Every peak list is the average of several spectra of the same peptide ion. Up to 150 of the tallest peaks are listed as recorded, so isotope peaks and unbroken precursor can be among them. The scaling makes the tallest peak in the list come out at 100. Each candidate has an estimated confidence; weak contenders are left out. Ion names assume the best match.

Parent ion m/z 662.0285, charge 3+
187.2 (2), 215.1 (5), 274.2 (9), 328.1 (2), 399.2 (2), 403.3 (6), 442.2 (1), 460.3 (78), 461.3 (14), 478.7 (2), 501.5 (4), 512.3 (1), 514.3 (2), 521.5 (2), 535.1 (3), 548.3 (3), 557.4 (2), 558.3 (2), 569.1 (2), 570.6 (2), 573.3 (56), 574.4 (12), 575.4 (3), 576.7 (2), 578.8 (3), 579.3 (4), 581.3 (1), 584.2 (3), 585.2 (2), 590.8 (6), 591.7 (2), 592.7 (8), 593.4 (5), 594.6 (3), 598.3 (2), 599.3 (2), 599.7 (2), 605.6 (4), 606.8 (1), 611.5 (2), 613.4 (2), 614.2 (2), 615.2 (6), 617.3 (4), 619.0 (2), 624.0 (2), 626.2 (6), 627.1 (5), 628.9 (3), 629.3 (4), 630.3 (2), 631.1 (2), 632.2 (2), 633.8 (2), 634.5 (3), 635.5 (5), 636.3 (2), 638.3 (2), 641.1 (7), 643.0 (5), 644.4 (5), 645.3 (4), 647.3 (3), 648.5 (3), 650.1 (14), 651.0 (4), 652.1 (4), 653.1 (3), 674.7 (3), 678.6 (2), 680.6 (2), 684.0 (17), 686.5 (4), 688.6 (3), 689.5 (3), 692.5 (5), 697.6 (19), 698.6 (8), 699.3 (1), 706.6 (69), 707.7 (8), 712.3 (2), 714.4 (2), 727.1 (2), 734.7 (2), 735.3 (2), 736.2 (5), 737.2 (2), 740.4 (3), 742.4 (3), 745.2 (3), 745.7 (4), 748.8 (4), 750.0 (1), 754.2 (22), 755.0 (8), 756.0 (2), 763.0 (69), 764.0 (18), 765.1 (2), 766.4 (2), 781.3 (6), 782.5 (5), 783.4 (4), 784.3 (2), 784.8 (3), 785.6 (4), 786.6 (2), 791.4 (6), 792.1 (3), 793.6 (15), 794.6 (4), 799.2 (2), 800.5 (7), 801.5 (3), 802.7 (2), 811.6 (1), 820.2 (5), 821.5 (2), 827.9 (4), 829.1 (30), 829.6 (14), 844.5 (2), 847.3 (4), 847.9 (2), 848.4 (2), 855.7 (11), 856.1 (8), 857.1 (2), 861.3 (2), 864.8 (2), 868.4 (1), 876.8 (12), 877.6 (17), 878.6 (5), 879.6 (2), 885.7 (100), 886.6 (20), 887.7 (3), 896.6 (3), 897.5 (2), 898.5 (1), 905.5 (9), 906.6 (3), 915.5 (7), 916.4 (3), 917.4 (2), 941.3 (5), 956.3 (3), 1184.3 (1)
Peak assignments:
* 215.1 = b2
* 274.2 = y2
* 403.3 = y3
* 460.3 = y4
* 461.3 = y4 isotope
* 514.3 = b5
* 573.3 = y5
* 574.4 = y5 isotope
* 629.3 = b6
* 630.3 = b6 isotope
* 650.1 = b12++
* 686.5 = y6
* 697.6 = b13-H2O++
* 706.6 = b13++
* 754.2 = b14-H2O++
* 763.0 = b14++
* 793.6 = y14++
* 800.5 = y7
* 801.5 = y7 isotope
* 829.1 = y15++
* 856.1 = b16++
* 876.8 = y16-H2O++ or y16-NH3++
* 885.7 = y16++
* 905.5 = b17++
* 915.5 = y8
* 916.4 = y8 isotope
Peptide candidates:
1. TLLADDAQKLDNLLGEVR	99%
Taxon: Rattus norvegicus; Order not shown by the fragments: T1-L2, A7-L10

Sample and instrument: Species of origin: Rattus norvegicus. Method used for fragmentation: CID. Fragment masses are of low resolution, good to about 0.5 m/z.